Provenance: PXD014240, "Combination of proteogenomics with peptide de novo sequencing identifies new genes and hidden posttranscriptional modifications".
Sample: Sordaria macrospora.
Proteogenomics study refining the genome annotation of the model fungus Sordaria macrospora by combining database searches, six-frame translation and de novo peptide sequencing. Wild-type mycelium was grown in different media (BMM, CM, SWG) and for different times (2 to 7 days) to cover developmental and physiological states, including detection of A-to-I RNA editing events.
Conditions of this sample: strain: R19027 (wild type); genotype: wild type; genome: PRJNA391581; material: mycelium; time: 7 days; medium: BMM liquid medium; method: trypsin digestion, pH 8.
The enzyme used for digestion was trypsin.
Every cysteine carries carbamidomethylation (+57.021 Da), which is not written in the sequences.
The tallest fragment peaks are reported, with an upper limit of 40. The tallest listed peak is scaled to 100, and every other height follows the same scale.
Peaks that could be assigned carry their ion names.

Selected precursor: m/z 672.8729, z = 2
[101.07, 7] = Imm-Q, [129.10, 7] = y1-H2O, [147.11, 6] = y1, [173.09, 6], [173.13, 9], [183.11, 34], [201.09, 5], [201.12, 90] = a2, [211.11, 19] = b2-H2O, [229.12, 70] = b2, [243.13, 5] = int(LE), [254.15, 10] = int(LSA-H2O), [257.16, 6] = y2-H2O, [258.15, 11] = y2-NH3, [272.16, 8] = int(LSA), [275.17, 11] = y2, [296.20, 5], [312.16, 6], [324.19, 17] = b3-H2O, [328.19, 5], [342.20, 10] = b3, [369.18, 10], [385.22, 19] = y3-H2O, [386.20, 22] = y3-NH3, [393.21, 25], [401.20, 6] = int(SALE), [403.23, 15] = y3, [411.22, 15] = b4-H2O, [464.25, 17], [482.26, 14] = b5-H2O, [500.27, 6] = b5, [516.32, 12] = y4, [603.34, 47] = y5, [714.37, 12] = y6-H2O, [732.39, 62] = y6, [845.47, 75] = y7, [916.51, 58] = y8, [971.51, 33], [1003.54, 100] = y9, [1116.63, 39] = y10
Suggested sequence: EVLSALESIQQK
Estimated confidence: 99%
Mass error: +1.2 ppm; Share of listed intensity explained: 83%; Cleavages seen: 10 of 11; Protein match: Catalase-peroxidase (katG, A0A8S8ZXI8); Protein's organism: Sordaria macrospora